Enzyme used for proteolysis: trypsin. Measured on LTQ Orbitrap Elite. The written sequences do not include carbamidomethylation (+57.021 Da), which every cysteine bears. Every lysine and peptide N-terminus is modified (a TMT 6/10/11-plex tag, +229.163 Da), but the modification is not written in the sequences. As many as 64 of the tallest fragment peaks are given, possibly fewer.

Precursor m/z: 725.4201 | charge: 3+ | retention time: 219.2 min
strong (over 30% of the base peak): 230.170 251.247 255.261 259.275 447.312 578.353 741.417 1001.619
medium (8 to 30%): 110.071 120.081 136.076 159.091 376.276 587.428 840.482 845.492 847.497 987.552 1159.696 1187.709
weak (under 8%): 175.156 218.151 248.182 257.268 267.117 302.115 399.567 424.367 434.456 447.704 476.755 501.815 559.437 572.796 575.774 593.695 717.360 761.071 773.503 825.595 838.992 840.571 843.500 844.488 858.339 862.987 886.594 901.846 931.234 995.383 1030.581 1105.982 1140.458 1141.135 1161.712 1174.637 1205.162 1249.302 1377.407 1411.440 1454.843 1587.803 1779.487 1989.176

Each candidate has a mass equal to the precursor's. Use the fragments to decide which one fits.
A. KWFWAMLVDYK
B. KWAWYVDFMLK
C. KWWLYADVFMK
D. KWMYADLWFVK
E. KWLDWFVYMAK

It is E, KWLDWFVYMAK. b and y ions that find a matching peak: 4 for A, 4 for B, 4 for C, 4 for D and 10 for E.

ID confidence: 99%
Matched peaks: 120.08 (imm F), 136.08 (imm Y), 159.09 (imm W), 230.17 (intact tag), 376.28 (y1), 447.31 (y2), 559.44 (a1), 578.35 (y3), 587.43 (b1), 741.42 (y4), 773.50 (b2), 840.48 (y5), 886.59 (b3), 987.55 (y6), 1001.62 (b4)